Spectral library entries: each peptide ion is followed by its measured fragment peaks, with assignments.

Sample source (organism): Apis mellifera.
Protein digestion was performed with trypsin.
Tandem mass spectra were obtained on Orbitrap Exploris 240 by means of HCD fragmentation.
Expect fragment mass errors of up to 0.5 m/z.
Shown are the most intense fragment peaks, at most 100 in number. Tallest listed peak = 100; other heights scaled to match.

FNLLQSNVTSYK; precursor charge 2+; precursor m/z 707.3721
120.1  61
121.2  4
129.2  11 <y1-H2O>
130.2  8
136.1  12 <imm. Y>
147.2  12 <y1>
159.1  6
171.2  4
173.2  5
175.2  12
183.2  6
185.2  8
186.2  3
187.2  4
199.2  14
200.2  10
201.2  8
202.1  4
203.3  3
213.2  5
215.2  4
216.2  5
217.1  19
218.2  4
227.3  11
228.2  11
229.2  7
233.2  3
234.2  12 <a2>
242.2  6
244.2  3 <b2-H2O>
245.2  24 <b2-NH3>
246.2  5
249.2  3
251.2  4
256.2  4
258.2  5
261.2  4
262.2  100 <b2>
262.6  4
263.2  14
279.2  4
283.2  4
285.1  3
296.4  4
301.2  6
310.2  10 <y2>
313.2  6
315.2  4
329.2  3
330.3  16
331.2  3
341.2  6
347.2  5 <a3>
348.1  5
357.2  4 <b3-H2O>
358.3  4
361.3  3
367.2  4
375.3  24 <b3>
376.3  3 <b3 13C>
383.2  3
384.2  7
397.3  14 <y3>
398.2  4 <y3 13C>
401.2  3
402.2  4
411.3  5
412.3  6
413.3  3
425.2  3
427.2  3
429.3  4
443.3  11
444.2  3
460.3  3
471.2  3
495.3  5
497.3  3
498.3  23 <y4>
499.3  5 <y4 13C>
512.2  3
513.3  3
542.3  3
582.3  3
597.4  7 <y5>
711.4  5 <y6>
712.4  4
780.4  3 <y7-H2O>
798.5  20 <y7>
799.5  7
908.4  4
909.5  14 <y8-NH3>
910.5  4 <y8-NH3 13C>
926.5  22 <y8>
927.5  10 <y8 13C>
1039.7  17 <y9>
1040.6  9 <y9 13C>
1152.7  5 <y10>
1153.7  4 <y10 13C>
How sure: 99%

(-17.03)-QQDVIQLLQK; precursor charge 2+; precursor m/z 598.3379
110.1  2
120.2  14
129.2  21 <y1-H2O>
130.2  10
131.2  4
136.2  7
147.2  14 <y1>
157.1  2
159.2  4
166.2  4
169.2  3
173.2  3
175.2  2
183.2  3
185.3  4
187.2  29
195.1  4
197.2  3
199.2  5
200.2  3
201.2  3
212.2  8 <a2>
213.2  5
214.2  5
215.3  4
217.2  4
219.2  4
220.2  3
222.1  4 <b2-H2O>
223.2  4 <b2-NH3>
224.2  2
225.2  4
226.2  3
227.2  5
233.2  6
235.1  4
239.2  3
239.9  2
240.2  41 <b2>
241.1  5
242.2  30
243.2  6
244.2  2
257.2  13 <y2-H2O>
258.2  20 <y2-NH3>
259.2  3
260.3  4
261.2  3
271.2  4
272.1  3
275.2  18 <y2>
276.2  3
283.2  3
310.2  4
314.2  3
326.1  2
327.2  3 <a3>
328.2  2
334.2  2
337.2  5 <b3-H2O>
338.2  13 <b3-NH3>
339.3  3
341.2  4
353.2  5
354.3  3
355.2  100 <b3>
356.1  15 <b3 13C>
371.2  2
372.3  3
388.3  18 <y3>
389.3  4 <y3 13C>
391.2  3
409.2  5
426.2  29 <a4>
427.2  7
428.3  4
454.2  22 <b4>
455.2  5 <b4 13C>
456.3  4
465.2  3
466.3  3
468.3  5
483.3  4
501.4  17 <y4>
502.4  4 <y4 13C>
521.3  2
522.2  2
539.3  3
567.3  6 <b5>
569.4  3
611.4  5
612.4  13 <y5-NH3>
613.4  5 <y5-NH3 13C>
629.5  18 <y5>
630.5  6 <y5 13C>
682.4  2
742.6  33 <y6>
743.6  12 <y6 13C>
806.5  3
841.6  2 <y7>
How sure: 99%